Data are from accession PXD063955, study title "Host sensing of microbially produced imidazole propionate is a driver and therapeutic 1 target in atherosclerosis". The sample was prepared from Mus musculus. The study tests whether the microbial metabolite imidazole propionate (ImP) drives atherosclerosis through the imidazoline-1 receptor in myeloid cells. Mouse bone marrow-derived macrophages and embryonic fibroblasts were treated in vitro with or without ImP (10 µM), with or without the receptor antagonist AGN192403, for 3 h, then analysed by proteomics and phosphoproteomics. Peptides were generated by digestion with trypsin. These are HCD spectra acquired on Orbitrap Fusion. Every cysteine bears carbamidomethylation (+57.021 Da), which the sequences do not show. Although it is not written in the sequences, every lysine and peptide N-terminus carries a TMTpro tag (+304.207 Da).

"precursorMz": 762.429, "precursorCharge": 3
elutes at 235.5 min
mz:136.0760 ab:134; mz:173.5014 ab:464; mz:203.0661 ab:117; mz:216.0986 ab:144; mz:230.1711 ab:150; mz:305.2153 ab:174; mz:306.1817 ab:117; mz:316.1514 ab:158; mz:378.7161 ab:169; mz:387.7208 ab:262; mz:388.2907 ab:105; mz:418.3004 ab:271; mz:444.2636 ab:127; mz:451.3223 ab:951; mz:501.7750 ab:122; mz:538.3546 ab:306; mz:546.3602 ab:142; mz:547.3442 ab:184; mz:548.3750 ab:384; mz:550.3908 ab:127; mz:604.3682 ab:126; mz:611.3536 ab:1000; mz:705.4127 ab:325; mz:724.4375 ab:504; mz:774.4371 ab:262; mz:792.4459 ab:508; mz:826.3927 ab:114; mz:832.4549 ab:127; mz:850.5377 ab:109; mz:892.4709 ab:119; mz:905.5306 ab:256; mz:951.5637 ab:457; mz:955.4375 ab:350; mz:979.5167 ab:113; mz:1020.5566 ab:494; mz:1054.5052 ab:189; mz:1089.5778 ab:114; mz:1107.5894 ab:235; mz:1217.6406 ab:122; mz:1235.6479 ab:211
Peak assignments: 451.3223 y1 +K, 611.3536 y2 +C, 306.1817 y2++, 724.4375 y3 +I, 951.5637 y6 +GGL, 418.3004 b1 +L, 547.3442 b2 +E, 604.3682 b3 +G, 705.4127 b4 +T, 792.4459 b5 +S, 905.5306 b6 +L, 1020.5566 b7 +D, 1107.5894 b8 +S, 1235.6479 b9 +Q, 832.4549 y13-H2O++, 774.4371 b5-H2O, 1089.5778 b8-H2O, 1217.6406 b9-H2O, 203.0661 int(DS), 216.0986 int(SQ), 316.1514 int(SLD), 305.2153 cleaved tag
Assignment: LEGTSLDSQVGGLICK, probability 99%
Modifications: only the fixed ones
Share of listed intensity explained: 66%
Bonds covered: 13 of 15
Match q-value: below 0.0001
Residues the ladder does not order: G11-L13